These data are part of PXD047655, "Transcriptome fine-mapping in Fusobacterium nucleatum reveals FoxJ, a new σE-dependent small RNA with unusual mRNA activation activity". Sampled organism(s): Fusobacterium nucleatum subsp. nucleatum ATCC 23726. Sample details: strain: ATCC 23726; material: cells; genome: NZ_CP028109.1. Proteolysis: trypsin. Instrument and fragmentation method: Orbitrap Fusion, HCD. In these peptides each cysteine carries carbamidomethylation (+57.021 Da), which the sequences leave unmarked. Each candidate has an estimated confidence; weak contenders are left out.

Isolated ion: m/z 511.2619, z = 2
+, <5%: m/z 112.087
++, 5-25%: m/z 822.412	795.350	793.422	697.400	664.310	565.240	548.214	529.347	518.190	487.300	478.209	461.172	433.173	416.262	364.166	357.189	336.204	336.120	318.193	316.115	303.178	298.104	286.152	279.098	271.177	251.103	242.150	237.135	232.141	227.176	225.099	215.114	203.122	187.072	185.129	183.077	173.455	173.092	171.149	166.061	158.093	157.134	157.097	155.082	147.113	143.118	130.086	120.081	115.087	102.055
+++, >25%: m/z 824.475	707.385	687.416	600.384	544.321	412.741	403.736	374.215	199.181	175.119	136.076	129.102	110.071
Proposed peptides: {"IIMVSNCGK": "almost certain"}
Mods: only the fixed ones
Elemental formula: C42H76N12O13S2
Bond coverage: 6 of 8
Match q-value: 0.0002
Stretches of unproven order: C7-G8
Peak annotations:
129.10 y1-H2O
130.09 y1-NH3
147.11 y1
199.18 a2
227.18 b2
364.17 y3
478.21 y4
544.32 b5
548.21 y5-NH3
565.24 y5
664.31 y6
795.35 y7
Likely interfering peptide: EADYGIAAGR/2 at m/z 511.75, with y1 175.12, y2 232.14, y3 303.18, b3 316.12, y4 374.22, y5 487.30, y7 707.39, y8 822.41